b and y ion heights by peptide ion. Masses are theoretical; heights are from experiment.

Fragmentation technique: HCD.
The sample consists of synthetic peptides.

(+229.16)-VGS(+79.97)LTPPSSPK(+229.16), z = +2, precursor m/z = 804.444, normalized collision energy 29
329.239	14	b1
376.276	6	y1
386.260	9	b2
421.253	6	y6 2+
473.328	38	y2
553.258	2	b3
560.361	9	y3
647.393	5	y4
744.445	12	y5
767.390	10	b5
841.498	100	y6
942.546	11	y7
1055.630	7	y8

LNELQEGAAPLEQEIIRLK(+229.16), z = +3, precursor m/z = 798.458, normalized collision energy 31
228.134	26	b2
357.177	48	b3
376.276	13	y1
470.261	9	b4
489.360	4	y2
564.869	9	y7 2+
598.320	4	b5
629.390	4	y8 2+
727.362	4	b6
734.458	87	y10 2+
769.977	57	y11 2+
805.496	22	y12 2+
834.006	100	y13 2+
898.528	87	y14 2+
962.557	57	y15 2+
1019.099	17	y16 2+
1083.620	9	y17 2+
1467.910	9	y10

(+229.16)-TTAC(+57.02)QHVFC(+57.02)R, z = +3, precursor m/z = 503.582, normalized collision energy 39
175.119	29	y1
331.218	11	b1
335.150	12	y2
359.676	17	y5 2+
432.266	37	b2
464.729	22	b6 2+
482.218	89	y3
503.303	72	b3
503.721	3	y7 2+
514.263	6	b7 2+
581.286	100	y4
589.763	2	y9 2+
663.333	46	b4
718.345	43	y5
791.392	47	b5
846.404	8	y6
1006.435	4	y7

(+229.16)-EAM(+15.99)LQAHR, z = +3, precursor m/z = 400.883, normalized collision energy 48
156.593	4	y2 2+
175.119	46	y1
312.178	9	y2
359.213	91	b1
383.215	16	y3
430.250	100	b2
511.274	6	y4
577.285	7	b3
624.358	1	y5

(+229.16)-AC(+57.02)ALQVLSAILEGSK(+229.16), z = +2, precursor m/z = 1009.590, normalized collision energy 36
301.207	25	b1
376.276	28	y1
461.238	33	b2
463.308	17	y2
520.329	72	y3
532.275	51	b3
645.359	57	b4
649.372	34	y4
762.456	52	y5
773.418	100	b5
872.486	71	b6
875.540	27	y6
946.577	24	y7
985.570	51	b7
1033.609	51	y8
1072.602	26	b8
1143.639	19	b9
1146.693	52	y9
1245.762	31	y10
1256.723	28	b10
1369.807	11	b11
1373.820	22	y11
1486.904	11	y12
1498.850	13	b12
1555.872	2	b13
1557.941	7	y13
1642.904	3	b14
1717.972	6	y14

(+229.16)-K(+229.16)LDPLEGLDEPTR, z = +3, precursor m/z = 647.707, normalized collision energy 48
175.119	66	y1
276.167	6	y2
294.218	27	b1 2+
309.148	3	y5 2+
350.760	9	b2 2+
373.219	70	y3
408.273	100	b3 2+
456.800	11	b4 2+
502.262	42	y4
513.342	7	b5 2+
577.863	4	b6 2+
587.428	15	b1
606.374	4	b7 2+
617.289	4	y5
700.512	3	b2
720.429	1	b9 2+
730.373	2	y6
787.394	10	y7
815.539	12	b3
916.437	3	y8
1029.521	2	y9
1126.574	15	y10

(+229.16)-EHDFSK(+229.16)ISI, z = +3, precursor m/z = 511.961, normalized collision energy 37
110.071	8	H immonium
132.102	5	y1
219.134	12	y2
248.639	38	b2 2+
306.153	100	b3 2+
332.218	1	y3
359.213	19	b1
379.687	24	b4 2+
423.203	26	b5 2+
496.272	22	b2
588.335	10	y8 2+
601.832	43	b6 2+
611.299	37	b3
658.374	4	b7 2+
689.476	6	y4
701.890	2	b8 2+
758.367	2	b4
776.508	12	y5
845.399	2	b5
923.576	3	y6

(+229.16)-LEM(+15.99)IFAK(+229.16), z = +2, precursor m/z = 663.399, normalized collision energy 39
343.254	88	b1
376.276	72	y1
447.313	64	y2
472.297	100	b2
594.381	85	y3
619.332	19	b3
707.465	35	y4
732.416	10	b4
854.501	3	y5
879.485	7	b5
950.522	5	b6
983.543	5	y6

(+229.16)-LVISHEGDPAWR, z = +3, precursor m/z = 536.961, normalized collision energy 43
175.119	25	y1
343.254	37	b1
361.198	3	y2
390.252	4	b5 2+
432.235	4	y3
442.323	52	b2
454.774	2	b6 2+
483.285	2	b7 2+
529.288	100	y4
540.798	8	b8 2+
555.407	36	b3
589.324	4	b9 2+
642.439	41	b4
701.337	5	y6
830.379	6	y7
1054.470	2	y9

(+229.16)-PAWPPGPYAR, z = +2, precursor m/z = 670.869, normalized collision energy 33
175.119	30	y1
246.156	3	y2
379.203	2	y7 2+
398.260	77	b2
506.272	4	y4
563.294	5	y5
584.339	100	b3
660.346	17	y6
681.392	5	b4
757.399	97	y7
835.466	12	b6
943.478	17	y8
1014.516	7	y9

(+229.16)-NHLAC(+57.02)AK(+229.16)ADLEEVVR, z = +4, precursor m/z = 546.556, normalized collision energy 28
175.119	7	y1
241.140	28	b2 2+
274.187	2	y2
297.682	50	b3 2+
333.200	45	b4 2+
344.213	6	b1
373.256	5	y3
413.216	12	b5 2+
418.578	23	b7 3+
442.257	13	b8 3+
448.734	4	b6 2+
480.599	39	b9 3+
481.272	100	b2
502.298	11	y4
506.943	4	y11 3+
518.294	7	b10 3+
530.622	2	y12 3+
561.308	9	b11 3+
568.317	4	y13 3+
594.356	5	b3
604.322	8	b12 3+
627.363	2	b7 2+
631.341	10	y5
637.345	2	b13 3+
644.377	16	y9 2+
662.882	1	b8 2+
665.393	4	b4
679.896	22	y10 2+
720.395	3	b9 2+
744.425	13	y6
759.911	63	y11 2+
776.937	1	b10 2+
795.430	67	y12 2+
841.458	1	b11 2+
851.972	5	y13 2+
859.452	6	y7
905.980	1	b12 2+
930.489	6	y8

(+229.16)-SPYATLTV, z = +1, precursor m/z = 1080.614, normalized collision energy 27
219.134	2	y2
317.202	48	b1
504.303	1	y5
577.318	28	b3
648.355	66	b4
749.403	78	b5
764.419	43	y7
862.487	100	b6
963.535	61	b7

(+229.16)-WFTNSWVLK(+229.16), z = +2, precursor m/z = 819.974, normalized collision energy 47
376.276	71	y1
416.250	100	b1
489.360	43	y2
563.318	35	b2
588.428	18	y3
664.366	17	b3
774.508	4	y4
778.409	24	b4
861.540	3	y5
865.441	21	b5
975.582	2	y6
1051.520	4	b6
1150.588	2	b7